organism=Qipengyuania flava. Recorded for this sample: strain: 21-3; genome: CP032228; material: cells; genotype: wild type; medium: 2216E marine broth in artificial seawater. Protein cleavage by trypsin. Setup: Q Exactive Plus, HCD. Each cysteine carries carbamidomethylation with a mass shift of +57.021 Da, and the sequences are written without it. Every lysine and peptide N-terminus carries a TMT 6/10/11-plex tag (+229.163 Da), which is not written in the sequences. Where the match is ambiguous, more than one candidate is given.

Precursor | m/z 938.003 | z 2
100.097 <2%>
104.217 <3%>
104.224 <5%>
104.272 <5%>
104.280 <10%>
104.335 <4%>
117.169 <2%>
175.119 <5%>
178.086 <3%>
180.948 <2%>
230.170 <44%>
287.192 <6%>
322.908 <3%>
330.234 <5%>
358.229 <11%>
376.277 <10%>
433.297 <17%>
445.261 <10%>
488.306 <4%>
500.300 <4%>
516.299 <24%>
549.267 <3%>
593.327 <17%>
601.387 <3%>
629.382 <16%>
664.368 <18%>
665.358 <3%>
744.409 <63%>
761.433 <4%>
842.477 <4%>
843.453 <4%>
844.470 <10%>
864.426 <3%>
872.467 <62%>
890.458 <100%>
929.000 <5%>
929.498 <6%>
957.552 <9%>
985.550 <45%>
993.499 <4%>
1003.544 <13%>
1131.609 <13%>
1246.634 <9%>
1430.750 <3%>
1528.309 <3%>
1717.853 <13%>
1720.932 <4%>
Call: GASALDQIPEACGK
Confidence in the match: secure, 99%
Modified residues: only the fixed ones | Calculated mass: 1873.9973 Da | Bond coverage: 12 of 13
Peak assignments: y6 at 890.458, b6 at 744.409, b7 at 872.467, b8 at 985.550, intact tag at 230.170, b4 at 516.299, y4 at 664.368, y2 at 433.297, y3 at 593.327, b5 at 629.382, y7 at 1003.544, y8 at 1131.609, b2 at 358.229, a7 at 844.470, y1 at 376.277, b3 at 445.261, y9 at 1246.634, a8 at 957.552, b1 at 287.192, precursor-NH3(2+) at 929.498, a2 at 330.234, precursor-H2O(2+) at 929.000, a4 at 488.306, y11 at 1430.750, a5 at 601.387